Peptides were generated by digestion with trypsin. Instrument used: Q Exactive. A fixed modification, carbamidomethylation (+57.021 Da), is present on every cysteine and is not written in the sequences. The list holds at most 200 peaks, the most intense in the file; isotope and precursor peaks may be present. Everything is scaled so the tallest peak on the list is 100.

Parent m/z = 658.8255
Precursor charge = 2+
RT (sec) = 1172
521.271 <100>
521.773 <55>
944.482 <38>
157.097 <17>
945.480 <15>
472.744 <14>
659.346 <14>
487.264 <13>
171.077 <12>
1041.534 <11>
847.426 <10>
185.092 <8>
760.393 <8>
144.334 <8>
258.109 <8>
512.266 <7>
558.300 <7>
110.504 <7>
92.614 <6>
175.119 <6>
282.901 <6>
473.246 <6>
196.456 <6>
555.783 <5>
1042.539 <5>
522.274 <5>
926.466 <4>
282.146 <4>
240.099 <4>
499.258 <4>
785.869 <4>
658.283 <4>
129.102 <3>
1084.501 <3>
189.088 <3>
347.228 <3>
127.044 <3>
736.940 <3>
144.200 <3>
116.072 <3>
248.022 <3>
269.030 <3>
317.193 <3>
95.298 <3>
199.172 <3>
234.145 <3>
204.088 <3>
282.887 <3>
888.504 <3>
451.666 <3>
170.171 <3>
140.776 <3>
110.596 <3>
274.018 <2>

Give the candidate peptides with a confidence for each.
STSPPSTTAPTNR - firm

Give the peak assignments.
157.097 is SP-CO internal, 171.077 is b2-H2O, 175.119 is y1, 185.092 is SP internal, 189.088 is b2, 258.109 is b3-H2O, 282.146 is SPP internal, 472.744 is y9++, 473.246 is y9++ isotope, 487.264 is y4, 512.266 is y10-H2O++, 521.271 is y10++, 521.773 is y10++ isotope, 522.274 is y10++ 2nd isotope, 555.783 is y11-H2O++, 558.300 is y5, 760.393 is y7, 847.426 is y8, 926.466 is y9-H2O, 944.482 is y9, 945.480 is y9 isotope, 1041.534 is y10, 1042.539 is y10 isotope

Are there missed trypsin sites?
None were missed.